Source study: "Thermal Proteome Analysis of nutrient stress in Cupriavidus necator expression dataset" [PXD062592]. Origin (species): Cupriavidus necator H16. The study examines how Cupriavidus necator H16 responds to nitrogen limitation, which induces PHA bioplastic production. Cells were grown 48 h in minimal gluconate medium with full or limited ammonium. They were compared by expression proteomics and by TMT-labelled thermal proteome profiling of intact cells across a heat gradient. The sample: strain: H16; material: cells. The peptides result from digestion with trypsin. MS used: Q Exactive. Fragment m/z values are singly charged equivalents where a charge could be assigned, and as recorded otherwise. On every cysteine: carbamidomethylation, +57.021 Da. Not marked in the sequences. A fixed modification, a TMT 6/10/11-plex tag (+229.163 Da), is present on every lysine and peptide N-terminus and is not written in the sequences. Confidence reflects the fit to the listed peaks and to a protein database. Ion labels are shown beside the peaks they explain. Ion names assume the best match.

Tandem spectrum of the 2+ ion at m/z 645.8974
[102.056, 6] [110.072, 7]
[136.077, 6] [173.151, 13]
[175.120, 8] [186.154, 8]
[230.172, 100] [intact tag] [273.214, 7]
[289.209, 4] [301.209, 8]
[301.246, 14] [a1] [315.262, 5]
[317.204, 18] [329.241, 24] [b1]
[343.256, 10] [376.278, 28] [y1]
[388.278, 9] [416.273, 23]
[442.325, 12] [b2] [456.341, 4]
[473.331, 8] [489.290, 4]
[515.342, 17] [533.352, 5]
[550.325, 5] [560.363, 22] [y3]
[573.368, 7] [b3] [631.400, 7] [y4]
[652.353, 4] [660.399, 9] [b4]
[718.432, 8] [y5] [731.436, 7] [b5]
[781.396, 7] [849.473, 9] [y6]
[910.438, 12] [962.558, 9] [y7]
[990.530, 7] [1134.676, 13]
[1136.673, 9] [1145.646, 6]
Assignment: VIMSAPSK, probability 0.99
Modified residues: only the fixed ones
Chemical formula: C52[13C]8H105N11[15N]2O15S
Bonds covered: 6 of 7
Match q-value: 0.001
Taxon: Cupriavidus necator
Measured neutral mass: 1289.780 Da
Order taken from the database: P6-S7